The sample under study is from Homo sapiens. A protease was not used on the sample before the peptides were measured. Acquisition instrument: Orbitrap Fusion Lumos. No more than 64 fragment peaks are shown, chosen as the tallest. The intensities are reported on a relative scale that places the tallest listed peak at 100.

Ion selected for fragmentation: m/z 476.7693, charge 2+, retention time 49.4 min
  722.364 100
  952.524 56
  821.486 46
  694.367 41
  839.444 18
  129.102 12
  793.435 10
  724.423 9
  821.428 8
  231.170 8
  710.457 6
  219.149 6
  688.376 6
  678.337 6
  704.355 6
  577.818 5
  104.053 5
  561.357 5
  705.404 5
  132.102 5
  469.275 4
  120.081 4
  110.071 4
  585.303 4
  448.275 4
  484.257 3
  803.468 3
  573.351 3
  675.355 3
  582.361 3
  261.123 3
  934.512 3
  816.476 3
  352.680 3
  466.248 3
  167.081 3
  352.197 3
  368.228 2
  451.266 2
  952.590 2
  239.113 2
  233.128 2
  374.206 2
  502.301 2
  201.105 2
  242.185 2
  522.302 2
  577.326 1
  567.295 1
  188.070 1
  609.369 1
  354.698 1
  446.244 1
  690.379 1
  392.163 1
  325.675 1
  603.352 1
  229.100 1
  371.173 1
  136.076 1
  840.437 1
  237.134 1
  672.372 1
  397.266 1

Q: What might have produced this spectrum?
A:
1) (-17.03)-QMKLTHVI (prob. 0.99)

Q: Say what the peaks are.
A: {"b6+": 722.364, "prec+": 952.524, "a6+": 694.367, "a7+": 793.435, "b7+": 821.428, "y2+": 231.170, "y6+": 710.457, "b6-H2O+": 704.355, "immonium M": 104.053, "y1+": 132.102, "y4+": 469.275, "immonium H": 110.071, "b5+": 585.303, "b4+": 484.257, "y5+": 582.361, "b6-H2O++": 352.680, "b4-H2O+": 466.248, "int. LTH": 352.197, "y3+": 368.228, "y4-H2O+": 451.266, "b5-H2O+": 567.295, "b3+": 371.173}
Probable co-eluting peptide: MPYIKTSL (2+, m/z 476.76): b2+ 229.100, b3+ 392.163, y4+ 448.275, y5+ 561.357, y6+ 724.423